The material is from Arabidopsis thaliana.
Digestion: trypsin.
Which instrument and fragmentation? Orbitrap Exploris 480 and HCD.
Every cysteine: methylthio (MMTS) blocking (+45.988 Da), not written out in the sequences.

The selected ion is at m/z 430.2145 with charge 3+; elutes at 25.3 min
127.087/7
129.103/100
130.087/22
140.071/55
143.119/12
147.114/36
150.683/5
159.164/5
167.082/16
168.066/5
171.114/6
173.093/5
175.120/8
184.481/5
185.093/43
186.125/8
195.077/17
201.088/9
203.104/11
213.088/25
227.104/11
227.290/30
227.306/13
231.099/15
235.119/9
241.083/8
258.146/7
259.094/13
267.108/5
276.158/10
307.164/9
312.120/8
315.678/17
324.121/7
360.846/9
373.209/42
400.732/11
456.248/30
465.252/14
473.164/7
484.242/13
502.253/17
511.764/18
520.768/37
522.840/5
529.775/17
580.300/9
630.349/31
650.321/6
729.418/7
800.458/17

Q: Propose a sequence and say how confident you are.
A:
1) ETEEAVKEPEK, confident

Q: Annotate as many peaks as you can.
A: 129.103 y1-H2O | 130.087 y1-NH3 | 143.119 AV-CO internal | 147.114 y1 | 171.114 AV internal | 173.093 EA-CO internal | 201.088 EA internal | 203.104 a2 | 213.088 b2-H2O | 227.104 EP internal | 231.099 b2 | 241.083 EE-H2O internal | 258.146 y2-H2O | 259.094 EE internal | 276.158 y2 | 307.164 y5-NH3²⁺ | 315.678 y5²⁺ | 373.209 y3 | 400.732 y7²⁺ | 456.248 y8-H2O²⁺ | 465.252 y8²⁺ | 484.242 y4-H2O | 502.253 y4 | 520.768 y9-H2O²⁺ | 529.775 y9²⁺ | 580.300 y10²⁺ | 630.349 y5 | 729.418 y6 | 800.458 y7

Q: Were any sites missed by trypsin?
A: Missed after K7; count 1.

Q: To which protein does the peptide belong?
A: SIT4 phosphatase-associated family protein (At1g30470, F4I6B2), residues 799 to 809; number of other genes with the same peptide: 3.

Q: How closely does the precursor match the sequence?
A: With a calculated m/z of 430.2138, the error comes to +1.7 ppm.